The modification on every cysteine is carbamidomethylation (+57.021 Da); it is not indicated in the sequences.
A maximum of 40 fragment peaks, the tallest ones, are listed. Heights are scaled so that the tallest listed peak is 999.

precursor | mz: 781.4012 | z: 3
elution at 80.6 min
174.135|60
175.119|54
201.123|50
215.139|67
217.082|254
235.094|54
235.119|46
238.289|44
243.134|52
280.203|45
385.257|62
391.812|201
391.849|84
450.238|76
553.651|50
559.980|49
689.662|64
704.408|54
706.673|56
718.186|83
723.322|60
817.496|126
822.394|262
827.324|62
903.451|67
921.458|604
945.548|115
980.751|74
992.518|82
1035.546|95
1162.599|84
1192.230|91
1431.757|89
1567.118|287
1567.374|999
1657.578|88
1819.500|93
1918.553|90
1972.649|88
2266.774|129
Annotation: 235.094: y2 +ES | 992.518: y9 | 235.119: b2 +HP | 723.322: b6 | 822.394: b7 +V | 921.458: b8 +V | 1162.599: b10 +LQ | 217.082: y2-H2O | 903.451: b8-H2O
Ranking:
1) HPNLCTVVLQTSETTVTLIES [very likely]
PTMs: only the fixed ones | Monoisotopic mass: 2341.1835 Da | Precursor mass error: -0.7 ppm | Explained intensity: 30% | Backbone bonds with an ion: 7 of 20 | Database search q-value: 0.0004 | Stretches of unproven order: H1-P2, N3-T6, L9-Q10, T11-S12, E13-I19, E20-S21

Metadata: Sample from Schistosoma mansoni. Sample details: material: esophageal fragment; time: adult, 45 days after mouse infection. The digest was prepared with trypsin.